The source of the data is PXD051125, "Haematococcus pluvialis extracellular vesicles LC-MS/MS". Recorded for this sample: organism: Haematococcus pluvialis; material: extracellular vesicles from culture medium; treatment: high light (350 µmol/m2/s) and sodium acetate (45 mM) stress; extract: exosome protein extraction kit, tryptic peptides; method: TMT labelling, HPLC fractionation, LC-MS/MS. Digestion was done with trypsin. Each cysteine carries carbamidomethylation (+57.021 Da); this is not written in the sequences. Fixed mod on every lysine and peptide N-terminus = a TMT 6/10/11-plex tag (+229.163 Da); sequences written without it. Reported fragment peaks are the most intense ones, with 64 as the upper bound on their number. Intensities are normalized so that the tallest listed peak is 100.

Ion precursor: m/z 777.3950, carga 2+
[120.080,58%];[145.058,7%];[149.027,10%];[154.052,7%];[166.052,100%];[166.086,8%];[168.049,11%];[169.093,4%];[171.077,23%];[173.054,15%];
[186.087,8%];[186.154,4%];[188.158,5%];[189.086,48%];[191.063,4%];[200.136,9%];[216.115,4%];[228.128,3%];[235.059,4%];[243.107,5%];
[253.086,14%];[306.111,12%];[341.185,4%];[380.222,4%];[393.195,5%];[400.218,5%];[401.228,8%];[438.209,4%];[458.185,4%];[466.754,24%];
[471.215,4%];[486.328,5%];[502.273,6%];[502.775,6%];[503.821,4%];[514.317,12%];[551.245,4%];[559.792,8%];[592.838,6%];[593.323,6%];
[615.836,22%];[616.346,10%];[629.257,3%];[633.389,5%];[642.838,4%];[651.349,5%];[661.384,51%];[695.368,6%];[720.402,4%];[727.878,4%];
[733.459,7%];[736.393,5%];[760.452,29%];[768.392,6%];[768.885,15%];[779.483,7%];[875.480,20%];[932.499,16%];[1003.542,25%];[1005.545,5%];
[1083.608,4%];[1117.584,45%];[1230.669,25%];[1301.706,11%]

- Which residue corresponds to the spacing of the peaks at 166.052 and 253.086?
  Here the gap is 87.034, a match for serine (S) with its residue mass of 87.032.

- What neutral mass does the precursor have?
  Multiplying (m/z − 1.00728) by 2 gives a neutral mass of 1552.775 Da.

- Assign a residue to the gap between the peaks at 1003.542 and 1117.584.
  It works out to 114.042, which fits asparagine (N) (residue mass 114.043).

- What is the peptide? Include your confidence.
  GNIFVDGANIASM(+15.99) - secure, 99%

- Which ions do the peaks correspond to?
  imm. F (120.08) | y_1 (166.05) | DG internal (173.05) | AN internal (186.09) | y_2-CH4SO (189.09) | GAN internal (243.11) | y_2 (253.09) | y_3-H2O (306.11) | b_2 (401.23) | a_3 (486.33) | b_3 (514.32) | y_5 (551.25) | a_4 (633.39) | b_4 (661.38) | b_5 (760.45) | p-H2O²⁺ (768.39) | p-NH3²⁺ (768.89) | b_6 (875.48) | b_7 (932.50) | b_8 (1003.54) | b_9 (1117.58) | b_10 (1230.67) | b_11 (1301.71)

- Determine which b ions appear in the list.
  b2, b3, b4, b5, b6, b7, b8, b9, b10 and b11.